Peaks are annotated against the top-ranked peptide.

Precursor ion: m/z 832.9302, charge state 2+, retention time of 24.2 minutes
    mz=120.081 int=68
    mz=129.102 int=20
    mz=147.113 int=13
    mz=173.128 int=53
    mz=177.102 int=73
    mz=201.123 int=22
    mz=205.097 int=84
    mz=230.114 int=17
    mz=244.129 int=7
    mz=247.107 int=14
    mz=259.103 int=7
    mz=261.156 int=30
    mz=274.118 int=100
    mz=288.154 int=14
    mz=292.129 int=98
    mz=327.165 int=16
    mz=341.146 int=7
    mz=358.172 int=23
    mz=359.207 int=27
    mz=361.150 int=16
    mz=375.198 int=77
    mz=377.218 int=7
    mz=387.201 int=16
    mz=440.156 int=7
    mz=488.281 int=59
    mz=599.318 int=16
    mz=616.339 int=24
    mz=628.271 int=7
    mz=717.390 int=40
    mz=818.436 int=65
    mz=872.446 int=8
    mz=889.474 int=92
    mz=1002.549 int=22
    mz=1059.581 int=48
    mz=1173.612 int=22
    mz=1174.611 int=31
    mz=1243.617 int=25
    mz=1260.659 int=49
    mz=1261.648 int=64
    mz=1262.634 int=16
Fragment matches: {"y1 +K": 147.113, "y2 +N": 261.156, "y3 +N": 375.198, "y4 +I": 488.281, "y5 +Q": 616.339, "y6 +T": 717.390, "y7 +T": 818.436, "y8 +A": 889.474, "y9 +L": 1002.549, "y10 +G": 1059.581, "y11 +N": 1173.612, "y12 +S": 1260.659, "b2 +GF": 205.097, "b3 +S": 292.129, "y1-H2O": 129.102, "y2-NH3": 244.129, "y3-NH3": 358.172, "y5-NH3": 599.318, "y8-NH3": 872.446, "y12-NH3": 1243.617, "b3-H2O": 274.118, "b4-H2O": 387.201, "a2": 177.102, "internal SI-CO": 173.128, "internal SI": 201.123, "internal TQ": 230.114, "internal SNG": 259.103, "internal SIS": 288.154, "immonium F": 120.081, "y11 13C": 1174.611}
Rank 1: GFSISNGLATTQINNK
Posterior probability: 0.99
Calculated mass: 1663.8529 Da
Bond coverage: 14 of 15
Precursor neutral mass: 1663.846 Da
Cleavage: one end was not made by the enzyme
Residues whose order the peaks leave open: G1-F2

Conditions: Protein digestion was performed with trypsin. Instrument of acquisition: Q Exactive.